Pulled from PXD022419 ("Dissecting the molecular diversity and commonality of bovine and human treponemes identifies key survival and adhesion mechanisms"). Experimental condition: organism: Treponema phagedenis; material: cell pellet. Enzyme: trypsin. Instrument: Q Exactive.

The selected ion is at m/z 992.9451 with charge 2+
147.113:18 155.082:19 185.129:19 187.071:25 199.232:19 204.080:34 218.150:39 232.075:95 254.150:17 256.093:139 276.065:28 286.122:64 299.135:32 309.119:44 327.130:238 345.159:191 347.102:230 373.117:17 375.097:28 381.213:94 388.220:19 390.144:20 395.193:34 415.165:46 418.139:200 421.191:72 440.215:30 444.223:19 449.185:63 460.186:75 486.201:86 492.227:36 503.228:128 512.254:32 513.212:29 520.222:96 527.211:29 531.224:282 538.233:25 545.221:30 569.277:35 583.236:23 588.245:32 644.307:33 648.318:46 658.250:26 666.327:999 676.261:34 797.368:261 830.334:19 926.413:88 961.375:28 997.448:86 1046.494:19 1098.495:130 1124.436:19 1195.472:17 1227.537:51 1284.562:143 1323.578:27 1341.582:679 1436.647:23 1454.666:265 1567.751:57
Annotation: y1+ at 147.113, int(PG) at 155.082, int(AL) at 185.129, b2+ at 187.071, int(C(cam)A-CO) at 204.080, y2+ at 218.150, int(C(cam)A) at 232.075, int(DC(cam)) at 276.065, int(MPG) at 286.122, int(C(cam)AL) at 345.159, b3+ at 347.102, y3+ at 381.213, a4+ at 390.144, int(EMPG) at 415.165, b4+ at 418.139, int(PGMY) at 449.185, int(DC(cam)AL) at 460.186, a5+ at 503.228, y4+ at 512.254, b5-H2O+ at 513.212, int(PGMYA) at 520.222, b5+ at 531.224, y5+ at 569.277, b6+ at 644.307, y6+ at 666.327, y7+ at 797.368, y8+ at 926.413, y9+ at 997.448, y10+ at 1098.495, y11+ at 1227.537, y12+ at 1284.562, y13-H2O+ at 1323.578, y13+ at 1341.582, y14-H2O+ at 1436.647, y14+ at 1454.666, y15+ at 1567.751
Plausible peptides: {"ADC(cam)ALIGGETAEMPGMYAK": 0.99}
Modified residues: carbamidomethylation on C3; Molecular formula: C83H133N21O29S3; Monoisotopic mass: 1983.8740 Da; Precursor error: +0.8 ppm; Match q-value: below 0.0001; Protein: Phosphoribosylformylglycinamidine cyclo-ligase (purM, A0A0B7GSA3); Location: 130-148; Residues whose order the peaks leave open: A1-D2